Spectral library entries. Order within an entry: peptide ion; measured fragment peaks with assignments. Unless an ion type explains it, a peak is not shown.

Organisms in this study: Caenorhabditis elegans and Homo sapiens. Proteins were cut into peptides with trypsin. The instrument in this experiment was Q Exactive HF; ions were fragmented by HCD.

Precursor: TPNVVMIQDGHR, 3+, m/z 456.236
101.071	51	imm. Q
104.053	42	imm. M
110.072	46	imm. H
112.087	15	imm. R-NH3
158.092	18	y1-NH3
171.113	26	a2
175.119	100	y1
199.108	20	b2
298.133	15	y5-NH3²⁺
311.172	35	internal-PNV
369.199	80	y3
410.241	19	internal-PNVV
412.219	39	b4
484.223	46	y4
511.290	38	b5
595.260	38	y5-NH3
612.285	58	y5
725.371	20	y6
856.406	16	y7
Probability correct: 99%

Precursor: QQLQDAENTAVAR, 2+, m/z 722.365
101.071	35	a1
102.055	7	imm. E
158.092	10	y1-NH3
175.119	82	y1
229.129	10	a2
239.114	56	b2-H2O
240.097	69	b2-NH3
242.150	25	internal-QL
244.094	16	internal-QD
246.156	27	y2
257.125	37	b2
345.225	10	y3
352.197	18	b3-H2O
353.182	32	b3-NH3
357.177	10	internal-LQD
370.208	19	b3
416.261	15	y4
517.310	13	y5
595.286	7	b5-H2O
631.353	40	y6
713.359	100	precursor-H2O²⁺
760.392	28	y7
831.433	69	y8
946.463	83	y9
1057.494	21	y10-NH3
1074.515	53	y10
1187.602	70	y11
Probability correct: 99%